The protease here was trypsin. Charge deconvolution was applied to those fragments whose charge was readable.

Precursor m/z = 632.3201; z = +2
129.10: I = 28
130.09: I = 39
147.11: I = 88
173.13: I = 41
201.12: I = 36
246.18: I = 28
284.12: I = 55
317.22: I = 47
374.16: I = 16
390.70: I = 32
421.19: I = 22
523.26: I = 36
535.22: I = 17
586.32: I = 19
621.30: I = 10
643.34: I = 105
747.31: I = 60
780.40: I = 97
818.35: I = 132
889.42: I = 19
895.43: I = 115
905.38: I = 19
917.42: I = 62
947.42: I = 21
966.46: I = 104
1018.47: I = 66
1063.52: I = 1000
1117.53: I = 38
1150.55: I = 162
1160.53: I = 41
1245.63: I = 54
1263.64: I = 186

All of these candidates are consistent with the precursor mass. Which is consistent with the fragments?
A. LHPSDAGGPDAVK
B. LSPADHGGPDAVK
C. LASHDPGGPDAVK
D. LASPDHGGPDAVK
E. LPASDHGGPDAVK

B. In terms of matched b and y ions, the counts are 10 for A, 16 for B, 10 for C, 13 for D and 13 for E.

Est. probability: 0.99
Matched peaks: 147.11: y1, 246.18: y2, 317.22: y3, 586.32: y6, 643.34: y7, 780.40: y8, 390.70: y8^2, 895.43: y9, 966.46: y10, 1063.52: y11, 1150.55: y12, 201.12: b2, 621.30: b6, 947.42: b10, 1018.47: b11, 1117.53: b12, 129.10: y1-H2O, 130.09: y1-NH3, 523.26: y11-H2O^2, 173.13: a2, 1263.64: precursor, 284.12: PAD internal, 421.19: PADH internal, 535.22: PADHGG internal